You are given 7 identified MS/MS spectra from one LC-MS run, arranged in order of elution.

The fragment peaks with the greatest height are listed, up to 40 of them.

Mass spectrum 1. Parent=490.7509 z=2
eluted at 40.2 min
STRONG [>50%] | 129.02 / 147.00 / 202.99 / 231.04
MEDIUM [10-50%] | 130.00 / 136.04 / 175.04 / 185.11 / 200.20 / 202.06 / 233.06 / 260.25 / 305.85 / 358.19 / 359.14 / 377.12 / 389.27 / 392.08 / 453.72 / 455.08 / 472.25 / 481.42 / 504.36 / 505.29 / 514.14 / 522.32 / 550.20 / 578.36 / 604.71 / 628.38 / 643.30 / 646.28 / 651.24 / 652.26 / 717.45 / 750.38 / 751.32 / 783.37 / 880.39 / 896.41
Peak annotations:
m/z 147.00: y1
m/z 260.25: y2
m/z 389.27: y3
m/z 504.36: y4
m/z 651.24: y5
m/z 750.38: y6
m/z 231.04: b2
m/z 129.02: y1-18
m/z 202.99: a2
m/z 652.26: y5 isotope
m/z 751.32: y6 isotope
Proposed peptide: TEVFDELK, 0.99
PTMs: none
Precursor mass error: +1.0 ppm
Cleavages seen: 6 of 7
Precursor neutral mass: 979.487 Da

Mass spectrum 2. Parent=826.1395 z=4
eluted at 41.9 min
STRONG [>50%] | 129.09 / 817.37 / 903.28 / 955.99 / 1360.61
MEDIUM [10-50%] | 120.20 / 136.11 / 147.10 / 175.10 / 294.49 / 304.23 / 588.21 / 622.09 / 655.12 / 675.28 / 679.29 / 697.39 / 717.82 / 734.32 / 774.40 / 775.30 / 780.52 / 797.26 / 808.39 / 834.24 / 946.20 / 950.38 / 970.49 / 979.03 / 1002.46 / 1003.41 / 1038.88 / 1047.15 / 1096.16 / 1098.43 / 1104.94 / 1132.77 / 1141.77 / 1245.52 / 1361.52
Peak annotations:
m/z 175.10: y1
m/z 588.21: y5
m/z 294.49: y5^2+
m/z 675.28: y6
m/z 774.40: y7
m/z 903.28: y8
m/z 1002.46: y9
m/z 970.49: y18^2+
m/z 1038.88: y19^2+
m/z 955.99: y26^3+
m/z 834.24: b8
m/z 1098.43: b10
m/z 147.10: a2
m/z 1141.77: b21-18^2+ or b21-17^2+
m/z 120.20: F immonium
m/z 136.11: Y immonium
m/z 775.30: y7 isotope
Proposed peptide: SSFDPGQDTYQHPPKDGNSLQVEVSPTSQR, 0.90
PTMs: none
Precursor mass error: +0.2 ppm
Cleavages seen: 11 of 29
Precursor neutral mass: 3300.529 Da

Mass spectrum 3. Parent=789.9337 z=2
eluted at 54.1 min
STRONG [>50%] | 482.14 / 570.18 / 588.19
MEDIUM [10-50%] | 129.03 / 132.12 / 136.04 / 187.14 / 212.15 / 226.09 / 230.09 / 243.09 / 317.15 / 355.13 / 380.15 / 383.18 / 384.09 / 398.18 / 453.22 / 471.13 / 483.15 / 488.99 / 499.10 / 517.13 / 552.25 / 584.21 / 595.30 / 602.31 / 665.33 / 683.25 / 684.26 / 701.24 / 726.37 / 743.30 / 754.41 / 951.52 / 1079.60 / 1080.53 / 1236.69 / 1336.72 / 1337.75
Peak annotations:
m/z 482.14: y4
m/z 595.30: y5
m/z 1079.60: y9
m/z 1336.72: y12
m/z 243.09: b2
m/z 743.30: b7
m/z 226.09: b2-17
m/z 383.18: b4-18
m/z 384.09: b4-17
m/z 726.37: b7-17
m/z 483.15: y4 isotope
Proposed peptide: NQTGVENQILPPIR, 0.90
PTMs: none
Precursor mass error: +0.2 ppm
Cleavages seen: 5 of 13
Precursor neutral mass: 1577.853 Da

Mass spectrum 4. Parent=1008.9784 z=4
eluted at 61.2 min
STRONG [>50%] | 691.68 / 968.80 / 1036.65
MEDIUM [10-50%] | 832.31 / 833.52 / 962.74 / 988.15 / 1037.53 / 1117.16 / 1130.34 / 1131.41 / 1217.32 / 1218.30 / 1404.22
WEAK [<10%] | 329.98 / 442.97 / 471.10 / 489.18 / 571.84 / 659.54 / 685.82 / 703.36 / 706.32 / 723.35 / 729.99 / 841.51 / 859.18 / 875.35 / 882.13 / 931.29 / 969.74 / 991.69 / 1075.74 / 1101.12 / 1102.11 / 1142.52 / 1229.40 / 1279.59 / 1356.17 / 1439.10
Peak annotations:
m/z 988.15: y18^2+
m/z 1036.65: y19^2+
m/z 691.68: y19^3+
m/z 1101.12: y20^2+
m/z 1217.32: y22^2+
m/z 968.80: y26^3+
m/z 1102.11: y30^3+
m/z 489.18: b4
m/z 1130.34: b10
m/z 471.10: b4-18
m/z 841.51: b7-18
m/z 1131.41: b10 isotope
Proposed peptide: [Acetyl]-SETEKIEEAAPPYLCEEPPEGAVKDHPQQQPGMISR, 0.90
PTMs: acetylation on the N-terminus
Precursor mass error: -0.9 ppm
Cleavages seen: 7 of 35
Species: Xenopus laevis
Precursor neutral mass: 4031.884 Da

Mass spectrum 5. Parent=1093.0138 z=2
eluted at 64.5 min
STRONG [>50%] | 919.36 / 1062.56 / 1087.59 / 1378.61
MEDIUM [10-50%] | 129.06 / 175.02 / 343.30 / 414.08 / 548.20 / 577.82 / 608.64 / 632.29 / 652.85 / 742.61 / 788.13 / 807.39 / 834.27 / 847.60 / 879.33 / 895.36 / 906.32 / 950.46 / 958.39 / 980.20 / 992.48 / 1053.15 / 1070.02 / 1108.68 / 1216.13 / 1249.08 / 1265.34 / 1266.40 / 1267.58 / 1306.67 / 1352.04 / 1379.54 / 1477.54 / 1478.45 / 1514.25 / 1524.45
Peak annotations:
m/z 175.02: y1
m/z 548.20: y5
m/z 919.36: y9
m/z 1265.34: y12
m/z 1378.61: y13
m/z 1477.54: y14
m/z 129.06: b2
m/z 807.39: b8
m/z 1524.45: b15
m/z 1379.54: y13 isotope
m/z 1478.45: y14 isotope
Proposed peptide: AGDTISYVICQDGSNLSASQR, 0.90
PTMs: none
Precursor mass error: +0.6 ppm
Cleavages seen: 8 of 20
Precursor neutral mass: 2184.013 Da

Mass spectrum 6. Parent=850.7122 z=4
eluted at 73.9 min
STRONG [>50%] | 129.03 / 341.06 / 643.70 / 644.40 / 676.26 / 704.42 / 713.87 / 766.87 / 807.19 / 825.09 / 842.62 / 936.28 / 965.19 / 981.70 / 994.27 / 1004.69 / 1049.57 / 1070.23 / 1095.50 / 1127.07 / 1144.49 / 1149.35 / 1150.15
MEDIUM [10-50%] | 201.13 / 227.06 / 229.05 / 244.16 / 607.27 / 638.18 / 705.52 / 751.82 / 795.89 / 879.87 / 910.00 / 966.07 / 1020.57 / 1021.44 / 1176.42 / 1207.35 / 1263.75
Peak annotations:
m/z 676.26: y7
m/z 807.19: y8
m/z 936.28: y9
m/z 1049.57: y10
m/z 965.19: b16^2+
m/z 1070.23: b18^2+
m/z 713.87: b18^3+
m/z 1127.07: b19^2+
m/z 1176.42: b20^2+
m/z 341.06: a3
m/z 129.03: a1 or y1-18
Proposed peptide: RVLEITKQLIEEHPNQPLLVLEMENGASAK, 0.90
PTMs: none
Precursor mass error: -1.0 ppm
Cleavages seen: 7 of 29
Precursor neutral mass: 3398.820 Da

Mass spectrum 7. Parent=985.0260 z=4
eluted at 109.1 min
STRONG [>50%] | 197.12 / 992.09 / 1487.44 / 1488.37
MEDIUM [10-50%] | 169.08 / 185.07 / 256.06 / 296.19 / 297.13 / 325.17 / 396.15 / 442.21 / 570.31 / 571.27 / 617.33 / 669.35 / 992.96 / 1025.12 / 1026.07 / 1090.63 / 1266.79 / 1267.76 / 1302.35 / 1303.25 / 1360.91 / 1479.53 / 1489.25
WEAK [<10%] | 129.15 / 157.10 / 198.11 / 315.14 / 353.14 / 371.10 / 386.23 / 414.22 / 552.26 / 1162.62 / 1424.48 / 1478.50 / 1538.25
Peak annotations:
m/z 617.33: y5
m/z 1266.79: y22^2+
m/z 1302.35: y23^2+
m/z 1487.44: y27^2+
m/z 992.09: y27^3+
m/z 1025.12: y28^3+
m/z 185.07: b2
m/z 256.06: b3
m/z 442.21: b5
m/z 570.31: b7
m/z 669.35: b8
m/z 552.26: b7-18
m/z 157.10: a2
m/z 414.22: a5
m/z 1090.63: a13 or y30^3+
m/z 571.27: b7 isotope
Proposed peptide: AIAVSAGVPVVPGTDAPISCLTEAKEFSNKYGFPIIFK, 0.90
PTMs: none
Precursor mass error: +0.0 ppm
Cleavages seen: 10 of 37
Species: Xenopus laevis
Precursor neutral mass: 3936.075 Da

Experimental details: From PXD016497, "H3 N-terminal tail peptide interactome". Origin (species): Xenopus laevis. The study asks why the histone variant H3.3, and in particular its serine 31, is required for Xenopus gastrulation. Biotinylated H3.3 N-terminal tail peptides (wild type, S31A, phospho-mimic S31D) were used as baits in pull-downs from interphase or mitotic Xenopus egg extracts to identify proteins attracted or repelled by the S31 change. Sample conditions: material: egg extract; extract: biotinylated H3.3 N-terminal tail peptide pull-down, streptavidin beads. Digestion protease: trypsin. Fragmentation by HCD; spectra measured on Orbitrap Fusion. MS2 resolution: low (0.5 m/z tolerance).